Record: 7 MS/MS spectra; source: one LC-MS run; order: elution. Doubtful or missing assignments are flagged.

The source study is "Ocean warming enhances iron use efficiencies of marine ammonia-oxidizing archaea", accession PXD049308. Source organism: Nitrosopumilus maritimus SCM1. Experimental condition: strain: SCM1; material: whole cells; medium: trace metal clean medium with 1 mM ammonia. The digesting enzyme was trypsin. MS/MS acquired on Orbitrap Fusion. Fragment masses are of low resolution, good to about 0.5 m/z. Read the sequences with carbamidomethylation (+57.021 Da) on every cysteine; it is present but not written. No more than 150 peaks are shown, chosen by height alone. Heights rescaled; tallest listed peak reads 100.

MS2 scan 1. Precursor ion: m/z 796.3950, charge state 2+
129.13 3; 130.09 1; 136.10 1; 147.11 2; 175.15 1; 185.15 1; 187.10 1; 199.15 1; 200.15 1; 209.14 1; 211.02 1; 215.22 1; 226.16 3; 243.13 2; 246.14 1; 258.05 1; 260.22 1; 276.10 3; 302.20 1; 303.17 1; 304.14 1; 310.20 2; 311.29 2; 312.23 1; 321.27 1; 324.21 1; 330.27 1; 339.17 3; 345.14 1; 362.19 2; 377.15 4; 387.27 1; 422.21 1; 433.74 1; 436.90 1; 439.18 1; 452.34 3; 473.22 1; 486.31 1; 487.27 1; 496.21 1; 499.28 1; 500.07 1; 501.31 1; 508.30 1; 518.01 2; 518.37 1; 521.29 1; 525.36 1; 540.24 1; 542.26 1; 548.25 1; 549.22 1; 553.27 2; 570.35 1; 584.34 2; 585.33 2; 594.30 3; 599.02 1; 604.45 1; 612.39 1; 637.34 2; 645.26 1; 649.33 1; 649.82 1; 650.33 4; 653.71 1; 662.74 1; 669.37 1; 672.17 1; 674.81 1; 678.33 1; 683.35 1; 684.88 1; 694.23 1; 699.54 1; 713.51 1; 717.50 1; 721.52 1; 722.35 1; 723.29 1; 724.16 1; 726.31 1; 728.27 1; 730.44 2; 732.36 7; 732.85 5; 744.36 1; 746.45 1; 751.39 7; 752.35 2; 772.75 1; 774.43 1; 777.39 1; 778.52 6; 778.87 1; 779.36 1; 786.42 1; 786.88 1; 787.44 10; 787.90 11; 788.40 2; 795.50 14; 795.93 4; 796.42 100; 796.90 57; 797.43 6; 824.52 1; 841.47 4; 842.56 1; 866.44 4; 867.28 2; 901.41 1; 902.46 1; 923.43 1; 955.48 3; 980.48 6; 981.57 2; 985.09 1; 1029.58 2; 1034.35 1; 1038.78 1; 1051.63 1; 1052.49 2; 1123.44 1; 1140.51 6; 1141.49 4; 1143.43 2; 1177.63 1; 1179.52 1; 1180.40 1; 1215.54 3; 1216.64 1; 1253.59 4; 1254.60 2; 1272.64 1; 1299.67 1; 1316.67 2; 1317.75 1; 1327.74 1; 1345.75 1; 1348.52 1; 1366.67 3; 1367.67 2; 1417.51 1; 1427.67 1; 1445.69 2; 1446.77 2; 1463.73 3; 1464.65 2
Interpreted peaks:
y1: 147.11
y2: 276.10
y3: 377.15
y4: 540.24
y5: 637.34
y6: 694.23
y7: 751.39
y8: 866.44
y8^2: 433.74
y9: 923.43
y10: 980.48
y11: 1140.51
y12: 1253.59
y13: 1366.67
y14: 1463.73
y14^2: 732.36
b2: 226.16
b3: 339.17
b4: 452.34
b5: 612.39
b6: 669.37
b8: 841.47
b10: 955.48
b11: 1052.49
b12: 1215.54
b13: 1316.67
b14: 1445.69
y1-18: 129.13
y11-17: 1123.44
b2-17: 209.14
b3-18: 321.27
b5-18: 594.30
b8-17: 824.52
b13-17: 1299.67
b14-18: 1427.67
a3: 311.29
a5: 584.34
precursor-18^2: 787.44
Y immonium: 136.10
y7 isotope: 752.35
b8 isotope: 842.56
y8 isotope: 867.28
y10 isotope: 981.57
y11 isotope: 1141.49
b12 isotope: 1216.64
y12 isotope: 1254.60
b13 isotope: 1317.75
y13 isotope: 1367.67
b14 isotope: 1446.77
y14 isotope: 1464.65
First choice: KPLLCGGN(deam)GGPYTEK (confidence 99%)
Molecular formula: C69H110N18O23S | Species: Nitrosopumilus maritimus

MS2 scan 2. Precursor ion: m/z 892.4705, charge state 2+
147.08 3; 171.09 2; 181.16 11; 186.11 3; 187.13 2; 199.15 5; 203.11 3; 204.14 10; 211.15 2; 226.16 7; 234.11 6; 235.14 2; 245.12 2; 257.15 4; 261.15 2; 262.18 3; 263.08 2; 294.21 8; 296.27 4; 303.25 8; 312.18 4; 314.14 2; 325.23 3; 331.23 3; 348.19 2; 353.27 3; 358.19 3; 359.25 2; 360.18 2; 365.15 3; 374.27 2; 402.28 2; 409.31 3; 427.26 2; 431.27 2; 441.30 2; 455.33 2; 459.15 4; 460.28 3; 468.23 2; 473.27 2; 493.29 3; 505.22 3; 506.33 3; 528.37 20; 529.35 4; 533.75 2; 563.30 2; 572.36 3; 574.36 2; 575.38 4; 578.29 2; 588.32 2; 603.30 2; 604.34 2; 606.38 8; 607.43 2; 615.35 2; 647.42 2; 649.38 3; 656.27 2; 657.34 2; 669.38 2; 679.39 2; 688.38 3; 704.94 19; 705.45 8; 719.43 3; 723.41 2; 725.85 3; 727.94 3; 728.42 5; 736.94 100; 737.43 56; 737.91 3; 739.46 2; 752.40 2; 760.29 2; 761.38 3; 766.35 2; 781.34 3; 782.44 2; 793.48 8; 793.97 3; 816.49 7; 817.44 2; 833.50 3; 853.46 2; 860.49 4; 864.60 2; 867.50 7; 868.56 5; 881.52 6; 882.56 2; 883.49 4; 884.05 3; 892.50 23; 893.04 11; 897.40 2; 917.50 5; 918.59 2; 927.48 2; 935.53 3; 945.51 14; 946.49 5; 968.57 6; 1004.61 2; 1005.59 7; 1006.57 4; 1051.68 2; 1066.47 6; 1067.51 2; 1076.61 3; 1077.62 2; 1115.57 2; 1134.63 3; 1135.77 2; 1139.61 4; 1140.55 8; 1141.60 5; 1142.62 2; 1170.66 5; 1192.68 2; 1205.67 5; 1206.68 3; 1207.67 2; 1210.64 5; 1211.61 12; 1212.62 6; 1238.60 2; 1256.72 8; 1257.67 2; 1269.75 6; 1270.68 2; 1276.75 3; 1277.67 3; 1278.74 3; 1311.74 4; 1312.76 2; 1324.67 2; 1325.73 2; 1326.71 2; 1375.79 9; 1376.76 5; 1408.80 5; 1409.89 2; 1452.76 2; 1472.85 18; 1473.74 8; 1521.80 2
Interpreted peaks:
y1: 147.08
y2: 204.14
y3: 303.25
y4: 431.27
y5: 528.37
y6: 657.34
y8: 867.50
y9: 968.57
y10: 1115.57
y11: 1278.74
y12: 1375.79
y13: 1472.85
y13^2: 736.94
y14^2: 793.48
b2: 199.15
b3: 312.18
b4: 409.31
b6: 669.38
b7: 816.49
b8: 917.50
b11: 1256.72
b2-18: 181.16
b3-18: 294.21
y5 isotope: 529.35
b7 isotope: 817.44
y8 isotope: 868.56
b8 isotope: 918.59
b11 isotope: 1257.67
y12 isotope: 1376.76
y13 isotope: 1473.74
First choice: PTLPPYM(ox)TPIEPQVGK (confidence 99%)
Molecular formula: C82H130N18O24S

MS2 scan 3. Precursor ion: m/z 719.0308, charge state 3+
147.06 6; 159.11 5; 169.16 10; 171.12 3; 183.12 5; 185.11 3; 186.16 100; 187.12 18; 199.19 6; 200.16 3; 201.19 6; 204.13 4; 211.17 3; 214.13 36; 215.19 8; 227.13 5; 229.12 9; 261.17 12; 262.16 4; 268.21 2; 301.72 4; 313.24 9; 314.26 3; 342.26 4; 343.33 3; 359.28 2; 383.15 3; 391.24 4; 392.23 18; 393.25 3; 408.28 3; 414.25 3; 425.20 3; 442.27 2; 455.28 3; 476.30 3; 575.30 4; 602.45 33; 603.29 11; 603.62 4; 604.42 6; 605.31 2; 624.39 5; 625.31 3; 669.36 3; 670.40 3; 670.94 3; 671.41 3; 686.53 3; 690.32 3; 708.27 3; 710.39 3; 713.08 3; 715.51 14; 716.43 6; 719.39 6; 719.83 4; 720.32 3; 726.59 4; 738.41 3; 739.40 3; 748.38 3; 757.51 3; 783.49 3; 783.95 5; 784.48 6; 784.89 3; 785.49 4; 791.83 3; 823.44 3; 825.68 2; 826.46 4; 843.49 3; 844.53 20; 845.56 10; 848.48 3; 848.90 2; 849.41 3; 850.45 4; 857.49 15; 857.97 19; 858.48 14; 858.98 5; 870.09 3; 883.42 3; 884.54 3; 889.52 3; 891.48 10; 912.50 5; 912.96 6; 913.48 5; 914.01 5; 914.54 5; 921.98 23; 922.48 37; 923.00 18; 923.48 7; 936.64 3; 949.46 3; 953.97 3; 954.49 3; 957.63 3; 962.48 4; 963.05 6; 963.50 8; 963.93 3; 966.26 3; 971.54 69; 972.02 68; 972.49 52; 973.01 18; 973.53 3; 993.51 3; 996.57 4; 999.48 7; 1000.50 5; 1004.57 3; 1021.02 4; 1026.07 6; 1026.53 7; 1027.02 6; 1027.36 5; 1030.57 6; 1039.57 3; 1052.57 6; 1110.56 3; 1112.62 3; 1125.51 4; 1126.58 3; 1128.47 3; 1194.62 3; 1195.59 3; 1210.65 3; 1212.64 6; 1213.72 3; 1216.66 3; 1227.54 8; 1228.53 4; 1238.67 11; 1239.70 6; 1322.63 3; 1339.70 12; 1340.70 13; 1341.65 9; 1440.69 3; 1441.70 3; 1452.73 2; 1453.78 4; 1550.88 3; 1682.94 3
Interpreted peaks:
y2: 204.13
y3: 261.17
y4: 392.23
y6: 602.45
y7: 715.51
y8: 844.53
y10: 1030.57
y12: 1238.67
y13: 1339.70
y13^2: 670.40
y14: 1452.73
y15^2: 783.95
y16^2: 857.49
y17^2: 921.98
y18^2: 971.54
y19^2: 1021.02
b2: 214.13
b3: 313.24
b4: 442.27
b10: 1125.51
b11: 1212.64
b13: 1440.69
b11-18: 1194.62
a2 or y2-18: 186.16
y4 isotope: 393.25
y6 isotope: 603.29
y7 isotope: 716.43
y8 isotope: 845.56
b10 isotope: 1126.58
b11 isotope: 1213.72
y12 isotope: 1239.70
b13 isotope: 1441.70
First choice: NVVEFNLTGESVELPIMGGK plus a sodium ion in place of a proton (+21.982 Da), site not determined (confidence 90%)

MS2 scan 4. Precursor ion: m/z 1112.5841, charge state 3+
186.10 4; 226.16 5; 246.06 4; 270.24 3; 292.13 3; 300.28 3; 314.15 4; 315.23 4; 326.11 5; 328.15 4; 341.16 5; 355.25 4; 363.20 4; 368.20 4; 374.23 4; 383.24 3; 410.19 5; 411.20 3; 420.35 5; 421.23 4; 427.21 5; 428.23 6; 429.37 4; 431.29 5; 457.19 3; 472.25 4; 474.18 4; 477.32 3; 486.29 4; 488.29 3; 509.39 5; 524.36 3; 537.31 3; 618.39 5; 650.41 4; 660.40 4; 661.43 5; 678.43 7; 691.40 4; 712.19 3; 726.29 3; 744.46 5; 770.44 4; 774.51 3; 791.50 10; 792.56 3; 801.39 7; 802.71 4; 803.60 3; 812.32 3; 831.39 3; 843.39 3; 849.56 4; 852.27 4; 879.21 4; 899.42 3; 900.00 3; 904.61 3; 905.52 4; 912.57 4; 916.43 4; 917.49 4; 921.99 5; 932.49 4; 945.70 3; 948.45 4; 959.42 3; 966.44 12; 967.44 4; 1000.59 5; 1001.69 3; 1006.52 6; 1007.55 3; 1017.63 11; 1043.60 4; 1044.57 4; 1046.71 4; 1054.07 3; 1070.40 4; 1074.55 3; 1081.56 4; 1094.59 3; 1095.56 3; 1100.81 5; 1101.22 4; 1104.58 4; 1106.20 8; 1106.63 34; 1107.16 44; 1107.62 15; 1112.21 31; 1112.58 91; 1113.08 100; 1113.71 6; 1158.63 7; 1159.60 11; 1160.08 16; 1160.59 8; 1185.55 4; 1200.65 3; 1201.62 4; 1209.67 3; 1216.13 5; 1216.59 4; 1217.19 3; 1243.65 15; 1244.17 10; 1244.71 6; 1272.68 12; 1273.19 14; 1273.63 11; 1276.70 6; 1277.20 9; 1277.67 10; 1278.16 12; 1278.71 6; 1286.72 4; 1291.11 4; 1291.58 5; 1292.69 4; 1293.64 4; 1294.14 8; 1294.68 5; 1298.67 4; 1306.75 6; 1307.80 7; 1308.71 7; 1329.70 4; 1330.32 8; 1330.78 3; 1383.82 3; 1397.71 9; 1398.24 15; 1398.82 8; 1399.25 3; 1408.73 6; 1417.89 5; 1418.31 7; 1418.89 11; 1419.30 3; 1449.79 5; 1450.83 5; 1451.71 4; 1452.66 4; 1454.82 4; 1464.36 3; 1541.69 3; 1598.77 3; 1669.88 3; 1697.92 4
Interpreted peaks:
y4: 420.35
y7: 744.46
y8: 801.39
y10: 1043.60
y11: 1158.63
y12: 1286.72
y13: 1449.79
y19^2: 1054.07
y21^2: 1160.08
y22^2: 1216.59
y23^2: 1273.19
y24^2: 1329.70
y25^2: 1398.24
y26^2: 1454.82
b4: 428.23
b6: 678.43
b7: 791.50
b8: 904.61
b9: 1017.63
b9^2: 509.39
y2-18: 186.10
y7-18: 726.29
b4-18: 410.19
b5-17: 524.36
b6-18: 660.40
b6-17: 661.43
b7-17: 774.51
b9-17: 1000.59
precursor-18^3: 1106.63
b7 isotope: 792.56
b9-17 isotope: 1001.69
y13 isotope: 1450.83
First choice: QADIIHILIPDMIQ(deam)GQVYKDEIGPNLSEGK (confidence 35%); alternatively QADIIHILIPDMIQGQ(deam)VYKDEIGPNLSEGK (confidence 30%); alternatively QADIIHILIPDMIQGQVYKDEIGPNLSEGK via the M+1 peak (confidence 20%)
Species: Nitrosopumilus maritimus

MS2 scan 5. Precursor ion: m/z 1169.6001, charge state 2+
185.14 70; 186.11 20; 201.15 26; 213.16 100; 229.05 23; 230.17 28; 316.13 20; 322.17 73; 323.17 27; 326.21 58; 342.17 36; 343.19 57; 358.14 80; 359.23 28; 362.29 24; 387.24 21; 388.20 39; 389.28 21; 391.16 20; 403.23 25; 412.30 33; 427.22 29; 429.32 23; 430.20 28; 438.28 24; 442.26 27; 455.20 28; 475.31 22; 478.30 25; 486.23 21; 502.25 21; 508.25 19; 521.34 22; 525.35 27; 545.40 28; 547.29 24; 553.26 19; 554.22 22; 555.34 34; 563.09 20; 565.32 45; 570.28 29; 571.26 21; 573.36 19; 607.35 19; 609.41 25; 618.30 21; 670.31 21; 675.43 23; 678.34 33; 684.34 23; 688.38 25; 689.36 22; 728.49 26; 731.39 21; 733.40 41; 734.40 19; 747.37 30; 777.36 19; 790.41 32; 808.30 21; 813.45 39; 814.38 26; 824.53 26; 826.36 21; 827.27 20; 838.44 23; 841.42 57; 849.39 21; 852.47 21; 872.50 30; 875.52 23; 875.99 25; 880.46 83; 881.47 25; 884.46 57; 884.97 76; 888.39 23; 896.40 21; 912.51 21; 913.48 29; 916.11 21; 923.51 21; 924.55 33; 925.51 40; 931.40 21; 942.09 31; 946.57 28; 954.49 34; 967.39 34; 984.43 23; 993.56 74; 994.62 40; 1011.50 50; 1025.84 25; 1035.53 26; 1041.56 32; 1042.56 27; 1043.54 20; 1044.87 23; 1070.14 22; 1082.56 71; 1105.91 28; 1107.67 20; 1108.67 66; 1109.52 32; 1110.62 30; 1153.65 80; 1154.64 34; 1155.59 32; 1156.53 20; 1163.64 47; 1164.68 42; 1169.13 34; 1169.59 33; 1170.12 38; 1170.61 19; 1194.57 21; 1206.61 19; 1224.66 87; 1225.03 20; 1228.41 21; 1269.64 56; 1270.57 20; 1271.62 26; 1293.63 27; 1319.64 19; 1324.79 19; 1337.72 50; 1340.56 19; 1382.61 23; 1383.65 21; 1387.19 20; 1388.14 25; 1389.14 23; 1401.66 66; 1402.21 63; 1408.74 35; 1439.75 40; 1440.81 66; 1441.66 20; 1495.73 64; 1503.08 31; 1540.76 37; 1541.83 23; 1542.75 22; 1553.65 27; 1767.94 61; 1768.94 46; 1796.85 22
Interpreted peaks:
y3: 388.20
y5: 618.30
y6: 733.40
y7: 880.46
y8: 993.56
y10: 1163.64
y12: 1439.75
y16: 1767.94
y16^2: 884.46
y17^2: 942.09
b2: 213.16
b3: 326.21
b4: 455.20
b5: 570.28
a2: 185.14
a4: 427.22
y6 isotope: 734.40
y7 isotope: 881.47
y8 isotope: 994.62
y10 isotope: 1164.68
y16 isotope: 1768.94
First choice: LVLEDPSGSFEGIIFDTELQK via the M+1 peak (confidence 99%)
Molecular formula: C106H165N23O36 | Species: Nitrosopumilus maritimus

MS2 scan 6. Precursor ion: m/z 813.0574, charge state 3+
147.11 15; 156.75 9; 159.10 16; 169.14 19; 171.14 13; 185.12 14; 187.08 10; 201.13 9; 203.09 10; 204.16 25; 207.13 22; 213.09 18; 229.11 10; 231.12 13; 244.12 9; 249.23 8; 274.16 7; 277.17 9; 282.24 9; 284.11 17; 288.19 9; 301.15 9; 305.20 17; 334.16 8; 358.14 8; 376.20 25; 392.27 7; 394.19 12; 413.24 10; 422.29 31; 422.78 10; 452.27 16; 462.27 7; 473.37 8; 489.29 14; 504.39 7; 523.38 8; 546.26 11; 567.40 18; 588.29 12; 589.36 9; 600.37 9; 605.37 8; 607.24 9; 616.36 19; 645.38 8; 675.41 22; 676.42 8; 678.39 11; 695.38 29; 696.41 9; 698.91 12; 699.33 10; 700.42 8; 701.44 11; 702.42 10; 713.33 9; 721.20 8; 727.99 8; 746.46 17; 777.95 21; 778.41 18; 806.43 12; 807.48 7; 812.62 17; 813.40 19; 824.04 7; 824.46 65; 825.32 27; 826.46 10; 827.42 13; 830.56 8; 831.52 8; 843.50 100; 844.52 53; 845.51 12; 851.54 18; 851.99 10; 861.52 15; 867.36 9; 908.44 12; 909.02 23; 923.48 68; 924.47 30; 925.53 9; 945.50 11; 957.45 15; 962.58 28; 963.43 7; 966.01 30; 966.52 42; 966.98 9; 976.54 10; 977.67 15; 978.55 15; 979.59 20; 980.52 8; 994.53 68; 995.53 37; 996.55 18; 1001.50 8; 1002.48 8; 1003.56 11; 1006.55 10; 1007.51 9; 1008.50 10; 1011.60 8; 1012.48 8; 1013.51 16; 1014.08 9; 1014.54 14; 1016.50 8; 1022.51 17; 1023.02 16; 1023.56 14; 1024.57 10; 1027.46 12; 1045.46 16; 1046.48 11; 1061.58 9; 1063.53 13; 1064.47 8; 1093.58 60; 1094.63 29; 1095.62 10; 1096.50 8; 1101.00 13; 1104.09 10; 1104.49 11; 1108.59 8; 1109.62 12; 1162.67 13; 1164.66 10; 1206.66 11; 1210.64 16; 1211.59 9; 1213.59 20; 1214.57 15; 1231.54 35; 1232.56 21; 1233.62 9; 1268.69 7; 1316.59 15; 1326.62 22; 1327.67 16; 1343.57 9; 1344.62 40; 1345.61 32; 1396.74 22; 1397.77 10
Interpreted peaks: nothing assigned
First choice: unidentified

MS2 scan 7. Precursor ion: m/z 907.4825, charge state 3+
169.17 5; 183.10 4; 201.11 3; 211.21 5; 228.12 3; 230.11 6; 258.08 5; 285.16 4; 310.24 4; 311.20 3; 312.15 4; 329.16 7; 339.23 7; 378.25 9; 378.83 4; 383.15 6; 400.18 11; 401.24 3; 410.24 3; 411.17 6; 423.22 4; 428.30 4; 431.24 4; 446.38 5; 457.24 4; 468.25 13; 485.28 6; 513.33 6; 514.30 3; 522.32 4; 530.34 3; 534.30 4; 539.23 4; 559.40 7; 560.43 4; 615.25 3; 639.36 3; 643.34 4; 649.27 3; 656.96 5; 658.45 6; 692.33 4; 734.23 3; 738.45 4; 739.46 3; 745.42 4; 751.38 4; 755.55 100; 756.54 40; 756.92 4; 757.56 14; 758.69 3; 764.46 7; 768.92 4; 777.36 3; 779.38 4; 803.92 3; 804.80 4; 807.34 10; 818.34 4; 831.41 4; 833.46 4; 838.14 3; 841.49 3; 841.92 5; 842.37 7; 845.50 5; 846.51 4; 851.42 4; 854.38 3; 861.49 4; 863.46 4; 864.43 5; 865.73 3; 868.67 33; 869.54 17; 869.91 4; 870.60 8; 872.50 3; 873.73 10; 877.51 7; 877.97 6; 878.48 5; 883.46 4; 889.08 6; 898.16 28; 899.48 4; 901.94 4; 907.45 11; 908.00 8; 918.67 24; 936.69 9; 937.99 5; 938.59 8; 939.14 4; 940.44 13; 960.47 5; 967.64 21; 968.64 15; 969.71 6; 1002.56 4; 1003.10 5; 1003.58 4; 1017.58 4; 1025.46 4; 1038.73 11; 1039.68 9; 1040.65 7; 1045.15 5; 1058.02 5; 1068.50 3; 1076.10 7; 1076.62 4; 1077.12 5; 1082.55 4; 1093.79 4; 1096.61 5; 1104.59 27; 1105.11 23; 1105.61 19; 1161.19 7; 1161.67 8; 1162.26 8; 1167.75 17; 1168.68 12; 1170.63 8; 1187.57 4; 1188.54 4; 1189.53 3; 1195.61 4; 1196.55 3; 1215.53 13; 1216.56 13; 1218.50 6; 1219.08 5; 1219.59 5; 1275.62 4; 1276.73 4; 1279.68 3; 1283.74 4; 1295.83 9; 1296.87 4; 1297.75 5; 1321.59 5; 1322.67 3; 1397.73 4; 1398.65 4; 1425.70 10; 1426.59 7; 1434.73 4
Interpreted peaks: nothing assigned
First choice: unassigned